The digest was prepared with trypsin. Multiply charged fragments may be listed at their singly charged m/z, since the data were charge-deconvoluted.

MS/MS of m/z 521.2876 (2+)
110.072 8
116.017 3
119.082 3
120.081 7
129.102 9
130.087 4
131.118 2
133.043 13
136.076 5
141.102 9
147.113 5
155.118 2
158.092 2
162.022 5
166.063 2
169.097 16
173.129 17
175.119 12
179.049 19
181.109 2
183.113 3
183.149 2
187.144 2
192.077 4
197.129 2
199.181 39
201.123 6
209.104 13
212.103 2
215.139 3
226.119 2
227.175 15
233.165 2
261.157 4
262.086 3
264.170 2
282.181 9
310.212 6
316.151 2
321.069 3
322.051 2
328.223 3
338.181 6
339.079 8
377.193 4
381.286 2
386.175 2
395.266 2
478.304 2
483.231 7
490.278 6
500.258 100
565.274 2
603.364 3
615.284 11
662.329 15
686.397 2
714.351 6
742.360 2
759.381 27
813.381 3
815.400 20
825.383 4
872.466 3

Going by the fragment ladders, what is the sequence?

For precursor m/z 521.2876 and charge 2+: neutral mass 1040.561 Da.

y series, read from the C-terminus, beginning at water plus a proton (19.018):
y1 175.119: +156.101 = R
y ion 500.258: +325.139 = residues left unassigned
y ion 615.284: +115.026 = D
y ion 714.351: +99.067 = V
y ion 815.400: +101.049 = T
Subtract the last y ion from the whole peptide (MH+): 226.17 = maybe L/I + L/I

We read the b series from the N-terminus, starting from a proton (1.007):
b2 227.175: +226.168 = maybe L/I + L/I
b3 328.223: +101.048 = T

Reading, N- to C-terminus: {226.168}TVD{325.139}R (unresolved stretches are given as masses).

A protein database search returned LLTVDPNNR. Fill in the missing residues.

LL weighs 226.168, for the gap of 226.168.
PNN weighs 325.139, for the gap of 325.139.
The whole peptide comes to 1040.561 Da, against 1040.561 measured.

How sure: 0.99
Explained peaks:
| m/z | ion |
|---|---|
| 158.092 | y1-17 |
| 173.129 | internal TV-28 |
| 175.119 | y1 |
| 183.113 | internal TV-18 |
| 187.144 | internal LT-28 |
| 197.129 | internal LT-18 |
| 199.181 | a2 |
| 201.123 | internal TV |
| 212.103 | internal PN |
| 215.139 | internal LT |
| 227.175 | b2 |
| 310.212 | b3-18 |
| 316.151 | internal TVD |
| 328.223 | b3 |
| 386.175 | y3-17 |
| 483.231 | y4-17 |
| 500.258 | y4 |
| 615.284 | y5 |
| 714.351 | y6 |
| 815.400 | y7 |